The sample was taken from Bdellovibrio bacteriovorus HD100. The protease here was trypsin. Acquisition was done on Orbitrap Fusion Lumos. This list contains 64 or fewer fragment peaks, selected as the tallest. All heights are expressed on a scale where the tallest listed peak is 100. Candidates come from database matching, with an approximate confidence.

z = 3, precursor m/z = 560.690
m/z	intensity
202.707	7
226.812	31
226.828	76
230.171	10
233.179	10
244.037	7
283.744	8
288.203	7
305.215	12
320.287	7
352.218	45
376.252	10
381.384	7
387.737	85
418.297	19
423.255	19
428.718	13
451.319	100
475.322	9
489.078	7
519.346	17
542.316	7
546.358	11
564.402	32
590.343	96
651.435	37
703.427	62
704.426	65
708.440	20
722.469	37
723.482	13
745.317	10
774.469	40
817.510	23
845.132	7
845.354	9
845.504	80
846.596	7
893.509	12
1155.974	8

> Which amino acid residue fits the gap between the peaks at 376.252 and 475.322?
The peaks are 99.070 apart, matching valine (V) with residue mass 99.068.

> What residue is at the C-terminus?
Lysine, symbol K.

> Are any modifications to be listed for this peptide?
Yes. Modification(s): a TMTpro tag on the N-terminus and a TMTpro tag on K11.

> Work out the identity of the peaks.
451.319 -> y1 +K(+304.21), 564.402 -> y2 +L, 651.435 -> y3 +S, 722.469 -> y4 +A, 376.252 -> b1 +(+304.21)-A, 475.322 -> b2 +V, 590.343 -> b3 +D, 703.427 -> b4 +I, 774.469 -> b5 +A, 845.504 -> b6 +A, 817.510 -> a6, 305.215 -> intact tag

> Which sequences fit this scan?
(+304.21)-AVDIAALASLK(+304.21) (confidence 99%)

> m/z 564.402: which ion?
The signal at m/z 564.402 is annotated y2: the last 2 residues (LK), charge 1+.

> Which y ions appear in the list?
y1, y2, y3 and y4.

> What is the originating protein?
DUF4013 domain-containing protein (Bd0226, Q6MR72), residues 142 to 152.

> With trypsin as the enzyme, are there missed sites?
None present.